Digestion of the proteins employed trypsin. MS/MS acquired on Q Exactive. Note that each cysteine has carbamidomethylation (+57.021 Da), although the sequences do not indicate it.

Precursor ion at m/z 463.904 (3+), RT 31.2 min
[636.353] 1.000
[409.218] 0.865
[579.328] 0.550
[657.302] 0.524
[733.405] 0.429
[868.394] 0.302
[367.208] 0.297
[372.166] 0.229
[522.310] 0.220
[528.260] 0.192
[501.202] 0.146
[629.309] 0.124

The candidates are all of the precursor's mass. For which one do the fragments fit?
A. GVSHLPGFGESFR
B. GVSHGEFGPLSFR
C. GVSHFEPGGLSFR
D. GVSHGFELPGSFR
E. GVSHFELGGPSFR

It's C: GVSHFEPGGLSFR. Matching the b and y ions to the spectrum gives 1 for A, 3 for B, 9 for C, 1 for D and 5 for E.

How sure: very high
Peaks accounted for: {"y6": 636.353, "y3": 409.218, "y5": 579.328, "b6": 657.302, "y7": 733.405, "b9": 868.394, "y7++": 367.208, "internal SHF": 372.166, "y4": 522.310, "b5": 528.260, "a6": 629.309}